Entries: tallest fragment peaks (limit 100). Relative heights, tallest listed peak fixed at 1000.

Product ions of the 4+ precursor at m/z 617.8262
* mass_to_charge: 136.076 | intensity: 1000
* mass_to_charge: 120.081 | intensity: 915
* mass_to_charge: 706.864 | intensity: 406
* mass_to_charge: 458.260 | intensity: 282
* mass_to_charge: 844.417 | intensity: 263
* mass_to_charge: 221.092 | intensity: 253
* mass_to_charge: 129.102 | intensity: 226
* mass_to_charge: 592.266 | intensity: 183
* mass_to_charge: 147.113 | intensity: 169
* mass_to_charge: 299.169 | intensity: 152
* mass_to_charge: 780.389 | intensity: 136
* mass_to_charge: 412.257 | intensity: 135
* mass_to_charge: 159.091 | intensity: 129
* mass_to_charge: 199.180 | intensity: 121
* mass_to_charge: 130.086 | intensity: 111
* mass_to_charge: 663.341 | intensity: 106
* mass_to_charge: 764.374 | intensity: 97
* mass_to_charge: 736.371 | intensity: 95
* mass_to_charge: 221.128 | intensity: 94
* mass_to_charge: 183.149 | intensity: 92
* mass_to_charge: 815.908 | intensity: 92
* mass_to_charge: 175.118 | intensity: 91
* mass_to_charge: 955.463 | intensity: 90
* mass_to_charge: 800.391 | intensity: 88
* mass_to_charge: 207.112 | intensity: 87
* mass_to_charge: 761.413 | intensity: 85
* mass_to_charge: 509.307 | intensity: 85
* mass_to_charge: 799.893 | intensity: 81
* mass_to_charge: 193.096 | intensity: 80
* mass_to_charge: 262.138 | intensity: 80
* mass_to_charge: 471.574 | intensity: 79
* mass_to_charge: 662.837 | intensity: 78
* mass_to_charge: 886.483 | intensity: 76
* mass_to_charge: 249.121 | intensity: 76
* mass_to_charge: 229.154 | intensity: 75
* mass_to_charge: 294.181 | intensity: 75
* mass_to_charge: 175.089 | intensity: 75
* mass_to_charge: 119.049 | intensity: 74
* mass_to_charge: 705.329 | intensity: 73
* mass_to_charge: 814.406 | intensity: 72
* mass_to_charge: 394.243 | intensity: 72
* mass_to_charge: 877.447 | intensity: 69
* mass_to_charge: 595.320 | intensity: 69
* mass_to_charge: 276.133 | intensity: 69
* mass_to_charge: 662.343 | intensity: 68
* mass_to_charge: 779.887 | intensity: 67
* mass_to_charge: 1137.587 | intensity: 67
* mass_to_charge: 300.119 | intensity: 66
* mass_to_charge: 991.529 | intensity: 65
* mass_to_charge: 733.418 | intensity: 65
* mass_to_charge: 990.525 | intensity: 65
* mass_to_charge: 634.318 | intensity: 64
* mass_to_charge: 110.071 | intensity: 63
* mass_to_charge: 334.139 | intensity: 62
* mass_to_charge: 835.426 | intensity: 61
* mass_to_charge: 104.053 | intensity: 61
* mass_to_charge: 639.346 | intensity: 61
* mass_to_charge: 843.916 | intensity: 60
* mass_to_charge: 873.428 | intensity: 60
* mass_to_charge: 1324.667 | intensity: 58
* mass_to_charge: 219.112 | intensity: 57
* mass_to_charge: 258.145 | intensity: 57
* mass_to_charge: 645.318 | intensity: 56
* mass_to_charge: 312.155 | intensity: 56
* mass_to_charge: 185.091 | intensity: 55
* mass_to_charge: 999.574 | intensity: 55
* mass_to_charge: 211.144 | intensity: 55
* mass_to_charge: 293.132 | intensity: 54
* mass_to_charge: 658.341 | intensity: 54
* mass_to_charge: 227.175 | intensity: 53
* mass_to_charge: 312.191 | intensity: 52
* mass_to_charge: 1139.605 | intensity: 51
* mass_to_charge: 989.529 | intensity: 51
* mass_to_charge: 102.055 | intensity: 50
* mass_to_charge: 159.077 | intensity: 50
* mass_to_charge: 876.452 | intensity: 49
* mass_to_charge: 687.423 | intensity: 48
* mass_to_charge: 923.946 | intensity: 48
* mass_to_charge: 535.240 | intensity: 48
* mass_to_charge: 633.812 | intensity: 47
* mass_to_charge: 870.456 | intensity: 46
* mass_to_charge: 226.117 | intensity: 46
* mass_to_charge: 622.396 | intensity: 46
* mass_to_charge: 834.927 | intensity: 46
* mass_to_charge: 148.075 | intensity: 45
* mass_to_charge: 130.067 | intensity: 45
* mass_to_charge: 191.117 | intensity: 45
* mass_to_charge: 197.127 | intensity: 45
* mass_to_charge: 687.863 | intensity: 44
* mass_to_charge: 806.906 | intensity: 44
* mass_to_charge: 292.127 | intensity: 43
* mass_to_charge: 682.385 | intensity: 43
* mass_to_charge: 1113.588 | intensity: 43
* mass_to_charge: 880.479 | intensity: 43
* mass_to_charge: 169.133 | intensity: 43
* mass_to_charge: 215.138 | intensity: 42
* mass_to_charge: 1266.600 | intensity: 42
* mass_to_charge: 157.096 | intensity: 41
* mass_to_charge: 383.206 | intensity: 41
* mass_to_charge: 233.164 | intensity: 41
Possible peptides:
#1 QGLLPLTFADPSDYNKIHPVDK 99%
Precursor mass error: +0.4 ppm; Intensity explained: 57%; Backbone bonds with an ion: 14 of 21; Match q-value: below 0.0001; Source protein: Aconitate hydratase, mitochondrial (Aco2, Q99KI0); Precursor neutral mass: 2467.276 Da
Assigned peaks: 110.07 Imm-H, 120.08 Imm-F, 129.10 y1-H2O, 130.09 y1-NH3, 136.08 Imm-Y, 147.11 y1, 157.10 internal-PS-CO, 169.13 internal-PV-CO, 183.15 internal-LP-CO, 185.09 internal-PS, 191.12 internal-FA-CO, 197.13 internal-PV, 199.18 internal-LL-CO, 211.14 internal-LP, 215.14 internal-LT, 219.11 internal-FA, 221.13 internal-TF-CO, 227.18 internal-LL, 249.12 internal-TF, 262.14 y2, 294.18 internal-PLT-H2O, 299.17 b3, 300.12 internal-DPS, 312.16 internal-PVD, 312.19 internal-PLT, 334.14 internal-FAD, 394.24 b4-H2O, 412.26 b4, 458.26 y4, 471.57 y12³⁺, 509.31 b5, 595.32 y5, 622.40 b6, 645.32 internal-PLTFAD, 658.34 y11²⁺, 706.86 y12²⁺, 764.37 y13²⁺, 799.89 y14²⁺, 800.39 y14²⁺+i, 873.43 y15²⁺, 923.95 y16²⁺, 1113.59 y9

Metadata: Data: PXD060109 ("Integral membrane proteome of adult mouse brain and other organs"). organism=Mus musculus. Sample conditions: genotype: wild type; material: forebrain; extract: integral membrane fraction (carbonate-extracted); time: adult. Protease used: trypsin.